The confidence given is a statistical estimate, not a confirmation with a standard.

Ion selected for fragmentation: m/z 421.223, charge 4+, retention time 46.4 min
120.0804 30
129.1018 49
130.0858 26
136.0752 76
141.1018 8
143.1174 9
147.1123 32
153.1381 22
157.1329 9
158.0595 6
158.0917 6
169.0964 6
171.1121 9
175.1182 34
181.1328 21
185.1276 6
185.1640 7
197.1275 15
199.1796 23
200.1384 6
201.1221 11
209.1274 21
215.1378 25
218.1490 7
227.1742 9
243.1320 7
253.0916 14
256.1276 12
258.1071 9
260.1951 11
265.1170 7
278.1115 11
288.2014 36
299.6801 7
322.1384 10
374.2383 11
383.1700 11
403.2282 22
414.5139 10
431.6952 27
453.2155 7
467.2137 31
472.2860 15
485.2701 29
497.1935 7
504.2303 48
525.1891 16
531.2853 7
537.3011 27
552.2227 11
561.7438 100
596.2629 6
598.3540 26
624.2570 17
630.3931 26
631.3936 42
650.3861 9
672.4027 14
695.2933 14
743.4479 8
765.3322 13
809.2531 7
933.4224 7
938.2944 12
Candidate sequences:
#1 M[+15.9949]THLHEPAVLYNLK, probability 0.85
#2 MTH[+15.9949]LHEPAVLYNLK, probability 0.05
#3 MTHLH[+15.9949]EPAVLYNLK, probability 0.05
Positional isomers that this scan does not fully resolve.
PTMs: oxidation on M1; Theoretical neutral mass: 1680.8658 Da; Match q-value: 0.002; Peptide ends: one end was not made by the enzyme; Residues the ladder does not order: M1-E6
Peak annotations (best match): 129.1018 y1-H2O, 130.0858 y1-NH3, 136.0752 Imm-Y, 147.1123 y1, 260.1951 y2, 374.2383 y3, 383.1700 b6++, 431.6952 b7++, 467.2137 b8++, 537.3011 y4, 650.3861 y5, 765.3322 b6, 933.4224 b8

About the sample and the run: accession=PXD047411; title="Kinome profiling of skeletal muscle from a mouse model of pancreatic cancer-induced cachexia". Species of origin: Mus musculus. Sample conditions: strain: C57BL/6J; material: quadriceps muscle; extract: multiplexed kinase inhibitor bead enrichment. The peptides come from proteins digested with trypsin. Precursors were fragmented using HCD; instrument: Q Exactive HF.